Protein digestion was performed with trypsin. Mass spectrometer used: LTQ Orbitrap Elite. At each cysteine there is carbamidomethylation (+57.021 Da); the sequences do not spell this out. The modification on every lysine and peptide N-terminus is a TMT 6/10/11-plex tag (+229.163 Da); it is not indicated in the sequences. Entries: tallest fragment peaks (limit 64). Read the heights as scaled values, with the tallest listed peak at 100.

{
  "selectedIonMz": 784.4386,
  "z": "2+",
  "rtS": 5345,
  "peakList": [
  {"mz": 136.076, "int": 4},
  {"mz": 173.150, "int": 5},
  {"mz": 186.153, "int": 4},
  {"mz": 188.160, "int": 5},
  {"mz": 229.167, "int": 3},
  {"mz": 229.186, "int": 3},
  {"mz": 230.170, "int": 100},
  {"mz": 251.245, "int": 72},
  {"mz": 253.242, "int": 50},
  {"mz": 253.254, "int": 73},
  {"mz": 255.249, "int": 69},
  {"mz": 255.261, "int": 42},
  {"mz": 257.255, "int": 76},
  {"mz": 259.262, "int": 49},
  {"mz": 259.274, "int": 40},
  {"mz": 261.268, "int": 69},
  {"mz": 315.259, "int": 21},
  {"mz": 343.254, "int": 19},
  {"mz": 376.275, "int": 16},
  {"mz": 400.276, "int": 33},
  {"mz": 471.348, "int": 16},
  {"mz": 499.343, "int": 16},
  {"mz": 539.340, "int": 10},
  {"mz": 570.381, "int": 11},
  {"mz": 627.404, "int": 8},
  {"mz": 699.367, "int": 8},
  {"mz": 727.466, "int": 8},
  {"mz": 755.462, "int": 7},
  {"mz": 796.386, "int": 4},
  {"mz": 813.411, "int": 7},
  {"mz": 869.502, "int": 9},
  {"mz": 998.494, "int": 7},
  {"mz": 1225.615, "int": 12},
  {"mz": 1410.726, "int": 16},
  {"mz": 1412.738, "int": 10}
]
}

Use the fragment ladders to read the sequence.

The precursor's neutral mass is 1566.863 Da, given m/z 784.4386 and charge 2+.

Series: y; read from: C-terminus; start: water plus a proton (19.018):
y1 376.275: +357.257 = K(+229.16)
y2 539.340: +163.065 = Y
y3 699.367: +160.027 = C(+57.02)
y4 813.411: +114.044 = N
y6 998.494: +185.083 = a gap that could be A + N, or G + Q
y? 1225.615: +227.121 = a gap that could be A + R, or L/I + N, or Q + V
From the last y ion to the whole peptide (MH+): 342.25 = L/I with the terminal +229.16

The b-ion series, read from the N-terminus, with a start of 1.007 (one proton):
b1 343.254: +342.247 = L/I with the terminal +229.16
b2 400.276: +57.022 = G
b3 499.343: +99.067 = V
b4 570.381: +71.038 = A
b5 627.404: +57.023 = G
b6 755.462: +128.058 = Q
b7 869.502: +114.040 = N
MH+ less water exceeds the last b ion by 680.36, corresponding to a gap, left open

Match = IGVAGQNCYK, mass (calc.) = 1566.859 Da. Note that the steps do not separate L from I.

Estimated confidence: confident
Matched peaks: 376.275: y1, 539.340: y2, 699.367: y3, 813.411: y4, 998.494: y6, 1225.615: y9, 343.254: b1, 400.276: b2, 499.343: b3, 570.381: b4, 627.404: b5, 755.462: b6, 869.502: b7, 796.386: y4-NH3, 315.259: a1, 471.348: a3, 727.466: a6, 136.076: imm. Y, 230.170: whole tag